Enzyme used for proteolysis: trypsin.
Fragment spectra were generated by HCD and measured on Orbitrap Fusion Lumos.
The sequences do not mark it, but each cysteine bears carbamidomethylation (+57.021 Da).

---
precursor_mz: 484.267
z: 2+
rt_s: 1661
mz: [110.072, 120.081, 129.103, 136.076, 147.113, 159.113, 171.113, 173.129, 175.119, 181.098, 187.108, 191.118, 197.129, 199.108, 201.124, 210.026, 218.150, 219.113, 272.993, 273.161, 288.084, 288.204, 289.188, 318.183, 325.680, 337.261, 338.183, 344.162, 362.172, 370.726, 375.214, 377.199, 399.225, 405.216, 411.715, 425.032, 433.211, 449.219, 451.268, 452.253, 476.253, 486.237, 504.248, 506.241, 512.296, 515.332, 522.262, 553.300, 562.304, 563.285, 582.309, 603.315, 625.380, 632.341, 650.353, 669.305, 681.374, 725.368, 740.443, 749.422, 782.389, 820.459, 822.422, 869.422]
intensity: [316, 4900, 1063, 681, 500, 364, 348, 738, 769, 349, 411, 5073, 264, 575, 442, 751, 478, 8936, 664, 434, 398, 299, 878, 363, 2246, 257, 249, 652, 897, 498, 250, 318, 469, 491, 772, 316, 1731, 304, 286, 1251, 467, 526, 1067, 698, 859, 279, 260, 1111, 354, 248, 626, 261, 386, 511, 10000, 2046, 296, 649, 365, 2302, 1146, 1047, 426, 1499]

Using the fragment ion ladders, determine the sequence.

The precursor m/z of 484.267 at charge 2+ translates to a neutral mass of 966.519 Da.

We read the y series from the C-terminus, starting from water plus a proton (19.018):
y1 147.113: +128.095 = K
y2 218.150: +71.037 = A
y3 289.188: +71.038 = A
y4 452.253: +163.065 = Y
y5 553.300: +101.047 = T
y6 650.353: +97.053 = P
y7 749.422: +99.069 = V
y8 820.459: +71.037 = A
The whole peptide (MH+) lies 147.07 above the last y ion, matching F

We read the b series from the N-terminus, starting from a proton (1.007):
b2 219.113: +218.106 = possibly A + F
b3 318.183: +99.070 = V

The matched sequence, FAVPTYAAK, has a theoretical mass of 966.517 Da.

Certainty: 99%
Fragment annotation:
ion	m/z
y_6	650.353
b_2	219.113
a_2	191.118
F immonium	120.081
y_7	749.422
y_6++	325.680
PTYA internal	433.211
y_4	452.253
y_5	553.300
PTYAA internal	504.248
y_1-H2O	129.103
y_8	820.459
PTY internal	362.172
y_3	289.188
Y immonium	136.076
PTY-H2O internal	344.162
PT internal	199.108
y_6-H2O	632.341
y_1	147.113
y_2	218.150
y_2-NH3	201.124
b_3	318.183
PT-H2O internal	181.098
AV internal	171.113
VP internal	197.129
y_7++	375.214